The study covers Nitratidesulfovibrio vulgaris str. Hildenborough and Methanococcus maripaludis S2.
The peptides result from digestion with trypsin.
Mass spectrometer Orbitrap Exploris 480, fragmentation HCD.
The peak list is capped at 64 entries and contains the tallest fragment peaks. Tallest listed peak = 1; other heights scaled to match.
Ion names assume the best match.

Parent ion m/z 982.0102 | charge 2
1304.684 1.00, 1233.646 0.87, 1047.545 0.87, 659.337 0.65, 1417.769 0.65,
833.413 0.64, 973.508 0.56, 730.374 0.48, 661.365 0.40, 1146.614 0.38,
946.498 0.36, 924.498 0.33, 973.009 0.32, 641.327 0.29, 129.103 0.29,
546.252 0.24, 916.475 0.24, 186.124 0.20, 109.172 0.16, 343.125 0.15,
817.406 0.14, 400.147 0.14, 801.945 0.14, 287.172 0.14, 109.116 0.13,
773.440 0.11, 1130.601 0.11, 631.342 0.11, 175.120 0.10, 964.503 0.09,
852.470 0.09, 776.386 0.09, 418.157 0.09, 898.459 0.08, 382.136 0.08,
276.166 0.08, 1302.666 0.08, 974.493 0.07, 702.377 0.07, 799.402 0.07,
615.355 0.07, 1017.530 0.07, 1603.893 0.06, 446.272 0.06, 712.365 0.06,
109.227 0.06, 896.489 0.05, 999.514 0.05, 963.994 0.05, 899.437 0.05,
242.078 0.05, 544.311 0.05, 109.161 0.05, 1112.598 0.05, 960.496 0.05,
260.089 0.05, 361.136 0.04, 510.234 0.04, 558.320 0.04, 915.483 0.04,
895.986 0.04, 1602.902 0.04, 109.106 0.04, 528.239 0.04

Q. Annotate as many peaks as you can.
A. y1 = 175.120, y2 = 276.166, y4 = 446.272, y6 = 661.365, y7 = 776.386, y8 = 833.413, y9 = 946.498, y10 = 1047.545, y11 = 1146.614, y12 = 1233.646, y13 = 1304.684, y14 = 1417.769, y15(2+) = 773.440, y16(2+) = 801.945, y17(2+) = 852.470, y18(2+) = 895.986, y19(2+) = 924.498, b3 = 260.089, b4 = 361.136, b5 = 418.157, b6 = 546.252, b7 = 659.337, b8 = 730.374, b9 = 817.406, b10 = 916.475, b11 = 1017.530, b12 = 1130.601, b14 = 1302.666, y19-18(2+) = 915.483, b3-18 = 242.078, b4-18 = 343.125, b5-18 = 400.147, b6-18 = 528.239, b7-18 = 641.327, b8-18 = 712.365, b9-18 = 799.402, b10-18 = 898.459, b11-18 = 999.514, b12-18 = 1112.598, a7 = 631.342, a8 = 702.377, prec-18(2+) = 973.009, int(GK) = 186.124, int(TGK) = 287.172, y18(2+) 13C = 896.489, prec-18(2+) 13C = 973.508

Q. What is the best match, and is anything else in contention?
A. DGSTGKLASVTIGDNTGITR (99%)

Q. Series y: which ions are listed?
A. y1, y2, y4, y6, y7, y8, y9, y10, y11, y12, y13, y14, y15, y16, y17, y18 and y19.

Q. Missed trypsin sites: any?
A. The missed-cleavage count is 1, with no cut after K6.

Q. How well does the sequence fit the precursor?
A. The calculated m/z comes out at 982.0082, for an error of +2.1 ppm.

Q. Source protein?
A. Replication protein A (rpa, Q6LYF9, Methanococcus maripaludis), residues 93 to 112.